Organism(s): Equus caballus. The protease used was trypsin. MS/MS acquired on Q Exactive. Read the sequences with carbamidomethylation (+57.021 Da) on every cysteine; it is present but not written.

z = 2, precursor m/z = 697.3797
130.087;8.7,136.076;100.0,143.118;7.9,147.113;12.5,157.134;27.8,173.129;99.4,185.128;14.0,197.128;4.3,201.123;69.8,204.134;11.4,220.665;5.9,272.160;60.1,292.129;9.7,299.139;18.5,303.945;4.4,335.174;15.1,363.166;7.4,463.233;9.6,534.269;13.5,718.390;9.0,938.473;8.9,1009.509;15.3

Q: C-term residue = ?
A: Lysine, K.

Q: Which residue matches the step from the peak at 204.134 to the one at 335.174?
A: The gap comes to 131.040. The residue that fits is methionine (M), residue mass 131.040.

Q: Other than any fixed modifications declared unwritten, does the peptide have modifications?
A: Modifications to report: none.

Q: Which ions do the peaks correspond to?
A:
147.11 y1
204.13 y2
335.17 y3
463.23 y4
534.27 y5
718.39 y7
938.47 y9
1009.51 y10
201.12 b2
272.16 b3
130.09 y1-NH3
173.13 a2
157.13 internal AI-CO
185.13 internal AI
292.13 internal AGY
363.17 internal AGYA
136.08 imm Y

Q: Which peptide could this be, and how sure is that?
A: TVAIAGYALAQMGK (near certain, 99%)

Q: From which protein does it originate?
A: Complement C3 (C3, F7BTW7), residues 1187 to 1200.

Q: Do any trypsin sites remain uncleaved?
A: Count: 0.

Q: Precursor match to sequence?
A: Calculated m/z: 697.3790; error: +1.0 ppm.

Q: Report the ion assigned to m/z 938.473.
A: The peak at m/z 938.473 is the ion y9, which here means the last 9 residues (GYALAQMGK), charge 1+.